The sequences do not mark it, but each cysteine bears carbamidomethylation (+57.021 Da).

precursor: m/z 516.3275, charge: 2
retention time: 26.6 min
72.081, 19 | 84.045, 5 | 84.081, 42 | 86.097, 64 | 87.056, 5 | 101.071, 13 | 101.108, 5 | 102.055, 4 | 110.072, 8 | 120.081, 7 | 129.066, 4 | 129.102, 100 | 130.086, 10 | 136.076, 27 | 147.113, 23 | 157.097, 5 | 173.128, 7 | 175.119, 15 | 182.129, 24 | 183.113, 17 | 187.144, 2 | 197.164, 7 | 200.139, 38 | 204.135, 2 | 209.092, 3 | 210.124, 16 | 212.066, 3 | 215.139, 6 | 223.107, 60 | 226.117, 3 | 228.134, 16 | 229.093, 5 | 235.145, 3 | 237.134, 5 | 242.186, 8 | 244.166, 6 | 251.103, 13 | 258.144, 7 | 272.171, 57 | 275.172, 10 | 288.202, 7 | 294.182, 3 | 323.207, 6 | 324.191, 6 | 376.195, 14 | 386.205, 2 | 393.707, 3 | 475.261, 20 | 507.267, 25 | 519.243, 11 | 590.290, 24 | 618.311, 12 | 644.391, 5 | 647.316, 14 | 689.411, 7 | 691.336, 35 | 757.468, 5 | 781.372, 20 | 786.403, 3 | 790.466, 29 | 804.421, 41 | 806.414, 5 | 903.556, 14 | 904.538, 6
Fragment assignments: 147.113 y1; 275.172 y2; 689.411 y6; 790.466 y7; 903.556 y8; 242.186 b2; 644.391 b6; 757.468 b7; 129.102 y1-H2O; 130.086 y1-NH3; 258.144 y2-NH3; 101.108 a1; 84.045 imm. Q-NH3; 84.081 imm. K-NH3; 86.097 imm. L/I; 101.071 imm. Q
Sequence: KLTSTLLQK (confident, 99%)
Precursor mass error: +1.7 ppm | Matched intensity: 35% | Cleavages seen: 6 of 8 | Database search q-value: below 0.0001
Probably co-isolated: QVLTDVSNR, 2+, precursor 516.28. Ions: 175.119 y1; 228.134 b2; 376.195 y3; 475.261 y4; 590.290 y5; 691.336 y6; 804.421 y7

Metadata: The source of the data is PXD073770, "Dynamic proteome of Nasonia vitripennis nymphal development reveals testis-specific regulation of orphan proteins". This sample is of Nasonia vitripennis origin. Protein cleavage by trypsin. Spectrometer: Q Exactive HF.